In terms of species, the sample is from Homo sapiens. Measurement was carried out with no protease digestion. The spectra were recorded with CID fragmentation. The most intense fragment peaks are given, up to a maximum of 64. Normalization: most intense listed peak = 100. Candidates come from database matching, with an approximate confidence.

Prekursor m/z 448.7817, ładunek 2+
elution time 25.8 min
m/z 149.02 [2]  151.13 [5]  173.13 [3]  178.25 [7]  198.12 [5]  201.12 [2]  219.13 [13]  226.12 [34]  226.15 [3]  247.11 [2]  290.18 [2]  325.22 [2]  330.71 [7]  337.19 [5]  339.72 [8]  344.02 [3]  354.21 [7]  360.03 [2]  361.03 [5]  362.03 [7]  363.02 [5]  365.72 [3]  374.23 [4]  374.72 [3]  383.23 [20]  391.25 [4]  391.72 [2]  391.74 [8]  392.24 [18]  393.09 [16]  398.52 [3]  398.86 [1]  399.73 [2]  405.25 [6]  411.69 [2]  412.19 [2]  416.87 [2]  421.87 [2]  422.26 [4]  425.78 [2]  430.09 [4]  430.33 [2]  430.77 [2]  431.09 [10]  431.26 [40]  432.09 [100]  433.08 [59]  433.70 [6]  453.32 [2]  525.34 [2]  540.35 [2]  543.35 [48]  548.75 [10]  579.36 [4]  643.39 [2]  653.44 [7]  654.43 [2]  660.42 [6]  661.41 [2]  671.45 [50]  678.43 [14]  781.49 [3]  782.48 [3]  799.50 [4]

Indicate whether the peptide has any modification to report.
Modifications to report: none.

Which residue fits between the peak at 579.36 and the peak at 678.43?
Gap 99.07: valine (V), residue mass 99.07.

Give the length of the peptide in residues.
Its length is 8 residues.

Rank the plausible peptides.
PQKPKVSL - very strong, 99%

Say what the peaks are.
{"a2": 198.12, "y2-H2O": 201.12, "y2": 219.13, "b2": 226.12, "int. KP": 226.15, "b5^2": 290.18, "int. PKV": 325.22, "b6-H2O^2": 330.71, "b3-NH3": 337.19, "b6^2": 339.72, "b3": 354.21, "b7-H2O^2": 374.23, "b7-NH3^2": 374.72, "b7^2": 383.23, "y7-H2O^2": 391.25, "y7-NH3^2": 391.74, "int. KPKV": 453.32, "y5-H2O": 525.34, "y5": 543.35, "b5": 579.36, "y6-H2O": 653.44, "b6-H2O": 660.42, "y6": 671.45, "b6": 678.43, "y7-H2O": 781.49, "y7-NH3": 782.48, "y7": 799.50}